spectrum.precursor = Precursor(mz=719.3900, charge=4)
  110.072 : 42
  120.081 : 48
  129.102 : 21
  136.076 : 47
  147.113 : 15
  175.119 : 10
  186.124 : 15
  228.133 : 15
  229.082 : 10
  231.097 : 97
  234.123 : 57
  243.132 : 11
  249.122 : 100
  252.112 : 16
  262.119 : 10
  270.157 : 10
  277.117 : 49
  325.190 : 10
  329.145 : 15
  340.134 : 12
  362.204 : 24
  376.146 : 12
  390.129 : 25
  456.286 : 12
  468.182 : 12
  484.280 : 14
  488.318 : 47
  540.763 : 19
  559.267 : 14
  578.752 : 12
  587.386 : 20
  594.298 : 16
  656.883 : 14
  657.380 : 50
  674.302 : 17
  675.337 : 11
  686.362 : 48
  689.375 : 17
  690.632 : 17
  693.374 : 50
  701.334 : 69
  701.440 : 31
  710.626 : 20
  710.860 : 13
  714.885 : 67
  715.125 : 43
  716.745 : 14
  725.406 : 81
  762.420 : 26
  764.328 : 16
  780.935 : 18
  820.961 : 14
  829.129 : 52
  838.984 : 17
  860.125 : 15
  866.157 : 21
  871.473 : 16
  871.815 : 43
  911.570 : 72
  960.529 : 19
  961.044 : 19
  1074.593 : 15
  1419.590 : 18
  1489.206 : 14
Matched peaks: 110.07 (imm(H)), 120.08 (imm(F)), 175.12 (y1), 234.12 (a2), 262.12 (b2), 456.29 (y8^2), 488.32 (y4), 540.76 (b10-H2O^2), 587.39 (y5), 656.88 (y12^2), 657.38 (y12^2+i), 690.63 (y25^4), 701.44 (y6), 714.89 (p-NH3^4), 725.41 (y13^2), 780.94 (y14-NH3^2), 838.98 (y15^2), 871.47 (y24^3), 871.82 (y24^3+i), 911.57 (y8), 960.53 (y18^2)
Best candidate: NFQSLHNIGSVVQHSEGKPLNVTVIR via the M+1 peak
Match confidence: medium, 80%
Lower-ranked matches: NFQSLHN[+0.9840]IGSVVQHSEGKPLNVTVIR, very low, 5%
Protein's organism: Homo sapiens
Precursor neutral mass: 2873.531 Da (M+1 peak)

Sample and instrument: Sample organism: Homo sapiens. Fragmentation: HCD.